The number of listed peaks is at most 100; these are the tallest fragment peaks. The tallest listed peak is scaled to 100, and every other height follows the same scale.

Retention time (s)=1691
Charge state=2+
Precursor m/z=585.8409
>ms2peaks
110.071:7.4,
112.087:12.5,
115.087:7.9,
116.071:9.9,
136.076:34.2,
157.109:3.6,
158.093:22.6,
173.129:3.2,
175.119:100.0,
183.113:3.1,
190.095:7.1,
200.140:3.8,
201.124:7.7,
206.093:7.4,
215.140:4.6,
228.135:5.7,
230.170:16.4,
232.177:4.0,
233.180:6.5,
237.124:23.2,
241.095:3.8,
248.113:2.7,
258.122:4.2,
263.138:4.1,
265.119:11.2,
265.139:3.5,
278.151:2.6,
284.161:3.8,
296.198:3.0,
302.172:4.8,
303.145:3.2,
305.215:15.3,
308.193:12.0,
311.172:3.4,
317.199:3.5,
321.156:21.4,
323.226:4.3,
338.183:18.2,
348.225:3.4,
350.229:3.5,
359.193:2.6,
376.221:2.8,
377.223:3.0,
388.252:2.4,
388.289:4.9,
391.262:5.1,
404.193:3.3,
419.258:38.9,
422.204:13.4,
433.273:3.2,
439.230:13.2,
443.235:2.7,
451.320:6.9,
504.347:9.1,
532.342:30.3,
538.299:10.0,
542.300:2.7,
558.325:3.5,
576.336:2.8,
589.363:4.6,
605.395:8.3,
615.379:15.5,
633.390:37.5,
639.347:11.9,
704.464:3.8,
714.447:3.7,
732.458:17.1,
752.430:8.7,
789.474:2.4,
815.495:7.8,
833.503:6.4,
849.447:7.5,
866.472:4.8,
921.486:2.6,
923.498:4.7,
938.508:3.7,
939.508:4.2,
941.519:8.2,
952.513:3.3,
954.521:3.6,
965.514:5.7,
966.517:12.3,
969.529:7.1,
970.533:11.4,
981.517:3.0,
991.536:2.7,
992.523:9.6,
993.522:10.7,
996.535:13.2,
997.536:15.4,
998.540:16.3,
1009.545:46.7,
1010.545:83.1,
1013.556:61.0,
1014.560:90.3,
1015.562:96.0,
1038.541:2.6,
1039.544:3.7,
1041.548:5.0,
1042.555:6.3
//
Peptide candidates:
#1 [+304.2071]-NITVTYR: confident, 99%
Chemical formula: C46[13C]7H88N12[15N]2O15
Monoisotopic mass: 1169.6729 Da
Error: -4.8 ppm
Protein's organism: Homo sapiens
Peptide ends: one end was not made by the enzyme
Order not fixed by the main ion series: none
Peak assignments: 175.119 = y1; 419.258 = b1; 633.390 = b3; 136.076 = immonium Y; 532.342 = b2; 158.093 = y1-NH3; 321.156 = y2-NH3; 338.183 = y2; 732.458 = b4; 615.379 = b3-H2O; 305.215 = whole tag; 422.204 = y3-NH3; 439.230 = y3; 112.087 = immonium R-NH3; 639.347 = y5; 538.299 = y4; 504.347 = a2; 752.430 = y6; 605.395 = a3; 815.495 = b5-H2O; 833.503 = b5; 391.262 = a1; 302.172 = internal TVT; 704.464 = a4; 284.161 = internal TVT-H2O; 714.447 = b4-H2O; 157.109 = y1-H2O; 311.172 = y5-H2O++

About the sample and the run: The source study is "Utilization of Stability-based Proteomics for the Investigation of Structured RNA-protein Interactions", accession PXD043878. Species sampled: Homo sapiens. Conditions of this sample: strain: LNCaP; material: nuclear lysate. Protein cleavage by trypsin. Fragmentation by HCD; spectra measured on Orbitrap Exploris 480.